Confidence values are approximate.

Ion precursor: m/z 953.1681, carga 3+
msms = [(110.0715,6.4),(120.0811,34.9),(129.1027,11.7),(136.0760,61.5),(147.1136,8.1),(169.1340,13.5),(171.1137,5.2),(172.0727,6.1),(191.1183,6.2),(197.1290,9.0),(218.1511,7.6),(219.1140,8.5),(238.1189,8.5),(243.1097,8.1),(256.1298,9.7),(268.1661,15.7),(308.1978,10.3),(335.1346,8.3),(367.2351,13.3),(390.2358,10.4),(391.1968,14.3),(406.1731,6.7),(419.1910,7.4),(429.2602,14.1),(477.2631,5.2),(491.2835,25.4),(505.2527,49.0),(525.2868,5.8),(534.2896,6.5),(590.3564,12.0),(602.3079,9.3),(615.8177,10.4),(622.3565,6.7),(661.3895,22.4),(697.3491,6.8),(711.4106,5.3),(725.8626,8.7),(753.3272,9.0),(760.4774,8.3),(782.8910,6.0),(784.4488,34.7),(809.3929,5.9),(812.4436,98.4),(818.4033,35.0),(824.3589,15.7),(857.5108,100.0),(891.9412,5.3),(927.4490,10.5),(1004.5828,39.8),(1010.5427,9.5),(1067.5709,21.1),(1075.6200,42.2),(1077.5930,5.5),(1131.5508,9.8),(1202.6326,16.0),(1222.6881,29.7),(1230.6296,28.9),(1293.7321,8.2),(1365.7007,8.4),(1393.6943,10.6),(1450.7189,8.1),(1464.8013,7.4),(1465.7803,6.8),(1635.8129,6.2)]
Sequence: SRFNPPLPTGYYGNAFAFPVAVTTAAK (90%)
Chemical formula: C135H197N33O36; Neutral mass: 2856.482 Da; Stretches of unproven order: S1-N4, P6-L7, P8-T9, P19-V20, T24-A25
Fragment annotation:
| m/z | ion |
|---|---|
| 120.08 | F immonium |
| 129.10 | y1-H2O |
| 136.08 | Y immonium |
| 147.11 | y1 |
| 169.13 | int. PV-CO |
| 171.11 | int. VA |
| 172.07 | int. GN |
| 191.12 | int. AF-CO |
| 197.13 | int. PV |
| 218.15 | y2 |
| 219.11 | int. AF |
| 238.12 | int. PTG-H2O |
| 243.11 | int. GNA |
| 256.13 | int. PTG |
| 268.17 | int. PVA |
| 308.20 | int. PPL |
| 335.13 | int. YGN |
| 367.24 | int. PVAV |
| 390.24 | y4 |
| 406.17 | int. YGNA |
| 419.19 | int. PTGY |
| 429.26 | y9++ |
| 491.28 | y5 |
| 505.25 | b4 |
| 525.29 | b10-H2O++ |
| 534.29 | b10++ |
| 590.36 | y6 |
| 602.31 | b5 |
| 615.82 | b11++ |
| 661.39 | y7 |
| 697.35 | b12++ |
| 725.86 | b13++ |
| 782.89 | b14++ |
| 784.45 | a7 |
| 809.39 | b15-H2O++ |
| 812.44 | b7 |
| 818.40 | b15++ |
| 857.51 | y9 |
| 891.94 | b16++ |
| 927.45 | b17++ |
| 1004.58 | y10 |
| 1010.54 | b9 |
| 1067.57 | b10 |
| 1075.62 | y11 |
| 1202.63 | a11 |
| 1222.69 | y12 |
| 1230.63 | b11 |
| 1293.73 | y13 |
| 1365.70 | a12 |
| 1393.69 | b12 |
| 1450.72 | b13 |
| 1464.80 | y15 |
| 1635.81 | b15 |

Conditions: Enzyme: trypsin. Frag. method: HCD.